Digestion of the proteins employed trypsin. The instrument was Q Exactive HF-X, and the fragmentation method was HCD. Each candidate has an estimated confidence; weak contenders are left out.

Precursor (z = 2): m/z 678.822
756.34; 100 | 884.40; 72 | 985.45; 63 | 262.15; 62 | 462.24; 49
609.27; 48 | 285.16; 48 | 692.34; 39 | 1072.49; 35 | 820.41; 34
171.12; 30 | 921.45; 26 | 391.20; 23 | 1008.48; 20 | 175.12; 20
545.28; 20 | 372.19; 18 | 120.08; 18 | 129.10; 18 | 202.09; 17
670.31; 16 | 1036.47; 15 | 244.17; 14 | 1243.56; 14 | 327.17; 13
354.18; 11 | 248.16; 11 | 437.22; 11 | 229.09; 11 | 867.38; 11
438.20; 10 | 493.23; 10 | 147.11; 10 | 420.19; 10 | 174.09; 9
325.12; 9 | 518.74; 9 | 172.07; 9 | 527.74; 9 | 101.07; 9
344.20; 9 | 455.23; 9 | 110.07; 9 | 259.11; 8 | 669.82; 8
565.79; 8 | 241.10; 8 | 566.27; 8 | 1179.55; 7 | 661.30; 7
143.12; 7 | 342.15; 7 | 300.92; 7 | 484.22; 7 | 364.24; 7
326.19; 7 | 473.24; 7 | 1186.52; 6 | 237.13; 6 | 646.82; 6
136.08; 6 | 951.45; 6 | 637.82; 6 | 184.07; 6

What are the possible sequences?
{"LGNSTQFM(ox)AESR": 0.99}

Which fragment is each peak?
101.07 → immonium Q
120.08 → immonium F
143.12 → a(2)
171.12 → b(2)
172.07 → int(GN)
174.09 → int(NS-28)
175.12 → y(1)
184.07 → int(NS-18)
202.09 → int(NS)
241.10 → int(GNS-18)
259.11 → int(GNS)
262.15 → y(2)
285.16 → b(3)
344.20 → a(4)
354.18 → b(4)-18
372.19 → b(4)
391.20 → y(3)
455.23 → b(5)-18
462.24 → y(4)
473.24 → b(5)
484.22 → y(8)-18(2+)
493.23 → y(8)(2+)
527.74 → y(9)-18(2+)
545.28 → y(5)-64
609.27 → y(5)
646.82 → prec-64(2+)
669.82 → prec-18(2+)
670.31 → prec-17(2+)
692.34 → y(6)-64
756.34 → y(6)
820.41 → y(7)-64
867.38 → y(7)-17
884.40 → y(7)
921.45 → y(8)-64
985.45 → y(8)
1008.48 → y(9)-64
1072.49 → y(9)
1243.56 → y(11)

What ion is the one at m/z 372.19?
The peak at m/z 372.19 belongs to b(4), i.e. the first 4 residues (LGNS), charge 1+.

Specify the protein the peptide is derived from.
Peptide chain release factor 3 (prfC, A0AAW8RD21, Carnobacterium divergens), residues 342 to 353.

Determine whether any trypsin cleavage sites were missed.
None were missed.